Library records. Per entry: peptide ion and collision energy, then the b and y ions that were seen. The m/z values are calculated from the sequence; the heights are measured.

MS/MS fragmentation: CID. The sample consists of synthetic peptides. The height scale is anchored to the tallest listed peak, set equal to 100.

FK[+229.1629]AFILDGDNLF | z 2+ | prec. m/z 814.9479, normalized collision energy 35
* 505.334/5% = b2
* 532.821/4% = b7(2+)
* 561.331/2% = b8(2+)
* 565.262/1% = y5
* 576.371/4% = b3
* 618.845/5% = b9(2+)
* 675.866/13% = b10(2+)
* 680.289/5% = y6
* 723.439/27% = b4
* 732.408/100% = b11(2+)
* 741.414/6% = y11(2+)
* 793.373/23% = y7
* 836.523/10% = b5
* 906.457/2% = y8
* 949.607/12% = b6
* 1053.525/2% = y9
* 1064.634/8% = b7
* 1124.562/2% = y10
* 1236.683/3% = b9

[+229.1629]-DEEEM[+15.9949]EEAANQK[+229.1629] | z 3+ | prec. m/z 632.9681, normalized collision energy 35
* 252.671/2% = y2(2+)
* 309.692/20% = y3(2+)
* 345.197/10% = b1
* 376.276/100% = y1
* 380.729/10% = y5(2+)
* 445.251/2% = y6(2+)
* 474.240/2% = b2
* 504.334/98% = y2
* 509.772/2% = y7(2+)
* 583.290/7% = y8(2+)
* 603.282/15% = b3
* 618.377/73% = y3
* 689.414/29% = y4
* 732.325/20% = b4
* 760.451/15% = y5
* 879.360/39% = b5
* 1008.403/10% = b6
* 1137.446/20% = b7
* 1208.483/15% = b8
* 1279.520/12% = b9

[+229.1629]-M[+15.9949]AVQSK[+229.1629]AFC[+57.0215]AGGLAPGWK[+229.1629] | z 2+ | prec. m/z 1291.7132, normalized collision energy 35
* 376.276/6% = y1
* 547.311/2% = b3
* 562.355/5% = y2
* 619.377/3% = y3
* 716.429/100% = y4
* 762.402/2% = b5
* 787.466/20% = y5
* 841.942/2% = b12(2+)
* 900.550/4% = y6
* 911.016/4% = y13(2+)
* 954.532/1% = y14(2+)
* 957.572/4% = y7
* 982.529/5% = b15(2+)
* 1011.039/1% = b16(2+)
* 1014.593/12% = y8
* 1018.561/11% = y15(2+)
* 1068.095/2% = y16(2+)
* 1085.630/8% = y9
* 1103.614/14% = y17(2+)
* 1119.660/4% = b6
* 1190.697/11% = b7
* 1245.661/14% = y10
* 1337.765/3% = b8
* 1392.730/13% = y11
* 1463.767/13% = y12
* 1497.796/8% = b9
* 1568.833/5% = b10
* 1625.854/4% = b11
* 1682.876/2% = b12
* 1795.960/12% = b13
* 1821.025/2% = y13
* 1866.997/74% = b14
* 1908.057/4% = y14
* 1964.050/2% = b15

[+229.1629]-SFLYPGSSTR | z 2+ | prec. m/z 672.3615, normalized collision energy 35
* 276.167/3% = y2
* 317.202/20% = b1
* 363.199/1% = y3
* 450.231/2% = y4
* 464.271/37% = b2
* 507.252/5% = y5
* 577.355/70% = b3
* 604.305/68% = y6
* 740.418/100% = b4
* 767.368/41% = y7
* 837.471/1% = b5
* 880.452/27% = y8
* 894.492/9% = b6
* 981.524/8% = b7
* 1027.521/25% = y9
* 1068.556/5% = b8
* 1169.604/8% = b9

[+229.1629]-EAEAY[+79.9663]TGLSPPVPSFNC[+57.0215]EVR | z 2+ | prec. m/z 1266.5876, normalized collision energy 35
* 430.250/3% = b2
* 559.292/8% = b3
* 563.261/1% = y4
* 630.330/6% = b4
* 677.304/2% = y5
* 824.372/4% = y6
* 873.359/10% = b5
* 911.404/2% = y7
* 951.926/2% = y16(2+)
* 974.407/7% = b6
* 987.445/2% = y17(2+)
* 1008.457/77% = y8
* 1031.428/8% = b7
* 1051.966/1% = y18(2+)
* 1087.485/2% = y19(2+)
* 1107.525/2% = y9
* 1144.512/26% = b8
* 1204.578/15% = y10
* 1231.545/20% = b9
* 1301.631/100% = y11
* 1328.597/2% = b10
* 1388.663/24% = y12
* 1501.747/4% = y13
* 1524.719/31% = b12
* 1558.768/7% = y14
* 1659.816/6% = y15
* 1902.846/2% = y16
* 1973.883/3% = y17

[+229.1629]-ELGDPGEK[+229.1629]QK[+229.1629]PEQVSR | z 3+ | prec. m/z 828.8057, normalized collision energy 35
* 359.213/3% = b1
* 472.297/3% = b2
* 489.278/3% = y4
* 529.318/1% = b3
* 644.345/88% = b4
* 715.373/4% = y6
* 779.477/8% = y9(2+)
* 798.419/3% = b6
* 843.999/5% = y10(2+)
* 885.522/3% = b10(2+)
* 921.036/100% = y12(2+)
* 927.462/3% = b7
* 998.570/4% = b12(2+)
* 1007.060/1% = y14(2+)
* 1063.602/4% = y15(2+)
* 1155.649/3% = b15(2+)
* 1686.990/1% = y10

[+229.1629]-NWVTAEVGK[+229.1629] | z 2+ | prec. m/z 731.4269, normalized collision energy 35
* 344.213/42% = b1
* 376.276/33% = y1
* 433.297/57% = y2
* 530.292/70% = b2
* 532.366/69% = y3
* 629.361/89% = b3
* 661.408/36% = y4
* 801.446/25% = b5
* 833.493/100% = y6
* 930.488/48% = b6
* 932.561/62% = y7
* 1029.557/35% = b7
* 1086.578/15% = b8
* 1118.641/47% = y8

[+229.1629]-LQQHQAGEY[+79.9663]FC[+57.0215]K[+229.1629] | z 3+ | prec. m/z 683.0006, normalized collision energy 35
* 342.191/1% = y3(2+)
* 343.254/6% = b1
* 368.719/11% = b4(2+)
* 376.276/35% = y1
* 432.748/100% = b5(2+)
* 463.706/2% = y4(2+)
* 468.267/70% = b6(2+)
* 471.313/10% = b2
* 496.777/29% = b7(2+)
* 528.227/2% = y5(2+)
* 536.306/41% = y2
* 556.738/10% = y6(2+)
* 561.299/57% = b8(2+)
* 592.256/16% = y7(2+)
* 599.371/27% = b3
* 656.286/11% = y8(2+)
* 724.815/3% = y9(2+)
* 736.430/40% = b4
* 756.348/18% = b10(2+)
* 836.363/11% = b11(2+)
* 852.874/4% = y11(2+)
* 864.489/16% = b5
* 926.404/23% = y4
* 935.526/12% = b6
* 992.547/3% = b7
* 1055.447/5% = y5
* 1112.469/30% = y6
* 1121.590/1% = b8
* 1183.506/20% = y7

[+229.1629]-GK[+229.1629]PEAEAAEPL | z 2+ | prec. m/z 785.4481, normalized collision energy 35
* 229.155/1% = y2
* 471.295/1% = b5(2+)
* 535.816/6% = b6(2+)
* 571.335/6% = b7(2+)
* 606.853/19% = b8(2+)
* 629.314/1% = y6
* 644.450/2% = b2
* 671.374/100% = b9(2+)
* 700.351/1% = y7
* 719.901/6% = b10(2+)
* 741.502/2% = b3
* 870.545/1% = b4
* 941.582/1% = b5
* 1070.625/2% = b6
* 1141.662/1% = b7
* 1212.699/3% = b8
* 1341.741/10% = b9

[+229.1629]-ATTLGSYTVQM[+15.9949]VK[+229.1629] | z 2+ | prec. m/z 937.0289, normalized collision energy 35
* 301.207/25% = b1
* 376.276/100% = y1
* 402.255/25% = b2
* 475.344/25% = y2
* 503.303/50% = b3
* 616.387/100% = b4
* 622.380/25% = y3
* 673.408/25% = b5
* 750.438/50% = y4
* 760.440/50% = b6
* 849.507/25% = y5
* 923.504/50% = b7
* 950.554/25% = y6
* 1024.551/50% = b8
* 1123.620/25% = b9
* 1200.650/25% = y8
* 1251.678/25% = b10
* 1257.671/100% = y9
* 1370.755/25% = y10
* 1497.782/50% = b12

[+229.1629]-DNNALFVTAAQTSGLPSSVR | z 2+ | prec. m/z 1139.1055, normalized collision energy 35
* 345.197/7% = b1
* 459.240/6% = b2
* 545.304/40% = y5
* 573.283/29% = b3
* 644.320/49% = b4
* 658.388/5% = y6
* 715.410/12% = y7
* 757.404/69% = b5
* 802.442/15% = y8
* 903.489/29% = y9
* 904.473/95% = b6
* 967.010/3% = y19(2+)
* 1003.541/65% = b7
* 1031.548/26% = y10
* 1102.585/45% = y11
* 1104.589/22% = b8
* 1173.622/42% = y12
* 1175.626/20% = b9
* 1246.663/20% = b10
* 1274.670/100% = y13
* 1373.738/64% = y14
* 1374.721/43% = b11
* 1475.769/6% = b12
* 1520.807/74% = y15
* 1562.801/4% = b13
* 1619.823/6% = b14
* 1633.891/29% = y16
* 1704.928/20% = y17
* 1732.907/23% = b15
* 1818.971/5% = y18
* 1916.992/3% = b17
* 1933.014/13% = y19

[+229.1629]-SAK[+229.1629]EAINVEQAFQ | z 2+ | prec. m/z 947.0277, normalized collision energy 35
* 294.145/1% = y2
* 529.834/4% = b6(2+)
* 586.856/12% = b7(2+)
* 622.283/2% = y5
* 636.390/10% = b8(2+)
* 700.911/20% = b9(2+)
* 745.497/2% = b3
* 764.940/46% = b10(2+)
* 800.459/100% = b11(2+)
* 874.540/55% = b4
* 1058.661/11% = b6
* 1172.704/6% = b7
* 1271.772/8% = b8
* 1400.815/7% = b9
* 1528.874/2% = b10
* 1599.911/2% = b11

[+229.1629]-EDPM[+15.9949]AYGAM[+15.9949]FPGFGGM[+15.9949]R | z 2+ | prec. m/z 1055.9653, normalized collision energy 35
* 359.213/7% = b1
* 436.197/1% = y4
* 474.240/100% = b2
* 571.292/1% = b3
* 697.305/1% = y13(2+)
* 718.328/3% = b4
* 737.340/10% = y7
* 789.365/4% = b5
* 819.349/2% = y15(2+)
* 884.408/5% = y8
* 952.428/9% = b6
* 1009.450/3% = b7
* 1031.444/5% = y9
* 1080.487/3% = b8
* 1102.481/2% = y10
* 1159.502/7% = y11
* 1227.522/4% = b9
* 1322.566/4% = y12
* 1374.591/8% = b10
* 1393.603/3% = y13
* 1637.691/34% = y15
* 1675.733/1% = b13
* 1752.718/2% = y16

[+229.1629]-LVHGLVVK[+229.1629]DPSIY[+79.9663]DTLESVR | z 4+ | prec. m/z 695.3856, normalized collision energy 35
* 290.194/11% = b3(2+)
* 302.177/1% = y5(2+)
* 318.705/26% = b4(2+)
* 343.254/9% = b1
* 352.701/1% = y6(2+)
* 361.219/12% = y3
* 375.247/22% = b5(2+)
* 410.214/8% = y7(2+)
* 424.781/20% = b6(2+)
* 435.632/10% = b8(3+)
* 442.323/14% = b2
* 474.316/100% = b7(2+)
* 490.262/15% = y4
* 506.325/6% = b10(3+)
* 535.336/8% = b11(3+)
* 573.031/12% = b12(3+)
* 579.382/10% = b3
* 588.271/12% = y9(2+)
* 603.346/14% = y5
* 611.306/13% = y13(3+)
* 631.787/17% = y10(2+)
* 636.403/14% = b4
* 644.329/12% = y14(3+)
* 652.945/19% = b8(2+)
* 654.041/16% = b13(3+)
* 677.352/66% = y15(3+)
* 680.313/61% = y11(2+)
* 704.394/8% = y6
* 710.458/29% = b9(2+)
* 715.047/5% = y16(3+)
* 726.065/7% = b15(3+)
* 734.054/5% = y17(3+)
* 737.827/6% = y12(2+)
* 749.487/9% = b5
* 758.984/4% = b10(2+)
* 763.760/4% = b16(3+)
* 779.740/2% = y18(3+)
* 802.500/11% = b11(2+)
* 806.774/9% = b17(3+)
* 812.763/3% = y19(3+)
* 819.421/6% = y7
* 835.785/4% = b18(3+)
* 848.556/5% = b6
* 859.042/5% = b12(2+)
* 868.808/4% = b19(3+)
* 916.456/15% = y13(2+)
* 947.624/7% = b7
* 965.990/20% = y14(2+)
* 980.557/3% = b13(2+)
* 1015.524/24% = y15(2+)
* 1038.071/2% = b14(2+)
* 1062.450/8% = y8
* 1072.066/1% = y16(2+)
* 1088.595/2% = b15(2+)
* 1100.577/6% = y17(2+)
* 1145.137/1% = b16(2+)
* 1175.534/3% = y9
* 1262.566/3% = y10
* 1359.619/15% = y11